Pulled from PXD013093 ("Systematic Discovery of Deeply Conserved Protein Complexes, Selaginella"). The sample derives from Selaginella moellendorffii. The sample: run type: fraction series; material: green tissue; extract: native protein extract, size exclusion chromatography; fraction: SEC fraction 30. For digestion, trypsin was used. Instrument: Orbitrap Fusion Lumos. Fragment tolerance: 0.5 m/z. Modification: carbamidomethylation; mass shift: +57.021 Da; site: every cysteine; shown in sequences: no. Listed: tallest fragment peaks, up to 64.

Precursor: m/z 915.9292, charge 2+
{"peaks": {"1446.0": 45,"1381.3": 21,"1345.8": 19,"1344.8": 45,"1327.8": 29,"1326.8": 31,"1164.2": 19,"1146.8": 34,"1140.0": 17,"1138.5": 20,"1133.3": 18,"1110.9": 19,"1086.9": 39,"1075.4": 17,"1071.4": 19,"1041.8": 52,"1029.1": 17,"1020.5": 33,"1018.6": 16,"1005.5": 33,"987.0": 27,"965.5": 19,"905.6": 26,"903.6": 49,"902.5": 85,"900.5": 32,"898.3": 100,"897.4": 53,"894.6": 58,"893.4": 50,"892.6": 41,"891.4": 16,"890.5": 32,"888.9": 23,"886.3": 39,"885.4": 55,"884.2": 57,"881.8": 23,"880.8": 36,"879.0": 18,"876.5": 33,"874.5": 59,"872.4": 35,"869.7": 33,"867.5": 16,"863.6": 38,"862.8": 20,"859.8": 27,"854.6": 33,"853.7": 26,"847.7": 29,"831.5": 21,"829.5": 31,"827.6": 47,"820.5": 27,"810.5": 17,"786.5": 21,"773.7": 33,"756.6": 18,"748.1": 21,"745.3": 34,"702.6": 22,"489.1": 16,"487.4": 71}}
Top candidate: ESGDDQLSNLDAVTPNR (85%); something unlisted (15%)
PTMs: none
Molecular formula: C73H119N23O32
Calculated monoisotopic mass: 1829.8391 Da
Precursor mass error: +2.6 ppm
Intensity explained: 10%
Backbone bonds with an ion: 2 of 16
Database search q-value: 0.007
Protein's organism: Selaginella moellendorffii
Measured neutral mass: 1829.844 Da
Order not shown by the fragments: E1-L7, S8-V13, T14-R17
Annotated peaks: 487.4 = y4 | 745.3 = b7 | 1086.9 = y10 | 1344.8 = b13 | 1345.8 = b13 13C